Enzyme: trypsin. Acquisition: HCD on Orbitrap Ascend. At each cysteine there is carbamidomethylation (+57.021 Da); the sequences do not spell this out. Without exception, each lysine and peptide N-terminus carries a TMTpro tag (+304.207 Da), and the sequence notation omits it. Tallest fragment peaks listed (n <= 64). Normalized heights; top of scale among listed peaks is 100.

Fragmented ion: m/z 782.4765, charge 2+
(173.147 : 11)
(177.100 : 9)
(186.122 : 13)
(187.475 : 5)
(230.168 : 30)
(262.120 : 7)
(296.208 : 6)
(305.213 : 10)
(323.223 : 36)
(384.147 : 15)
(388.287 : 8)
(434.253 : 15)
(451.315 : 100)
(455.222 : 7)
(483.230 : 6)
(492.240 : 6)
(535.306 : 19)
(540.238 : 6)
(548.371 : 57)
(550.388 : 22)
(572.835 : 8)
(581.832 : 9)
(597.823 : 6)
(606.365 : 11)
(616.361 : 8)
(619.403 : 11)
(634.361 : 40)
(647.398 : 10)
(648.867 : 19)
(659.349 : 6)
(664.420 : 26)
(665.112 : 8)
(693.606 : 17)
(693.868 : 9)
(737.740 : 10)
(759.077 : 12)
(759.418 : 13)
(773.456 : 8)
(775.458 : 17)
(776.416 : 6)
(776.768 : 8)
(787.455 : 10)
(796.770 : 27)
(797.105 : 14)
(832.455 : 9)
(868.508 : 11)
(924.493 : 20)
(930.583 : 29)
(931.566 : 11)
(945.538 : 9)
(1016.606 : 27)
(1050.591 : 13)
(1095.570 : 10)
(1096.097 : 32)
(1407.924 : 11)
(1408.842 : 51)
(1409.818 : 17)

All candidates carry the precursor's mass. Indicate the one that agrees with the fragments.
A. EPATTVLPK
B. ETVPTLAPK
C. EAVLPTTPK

B. For the b and y ions, the match counts are 4 for A, 8 for B and 4 for C.

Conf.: 0.99
Peak annotations: 451.315 (y1); 548.371 (y2); 634.361 (b3); 930.583 (y6); 1016.606 (b7); 535.306 (b2); 434.253 (b1); 619.403 (y3); 606.365 (a3); 305.213 (tag ion); 945.538 (b6); 832.455 (b5); 616.361 (b3-H2O); 773.456 (p-H2O^2+)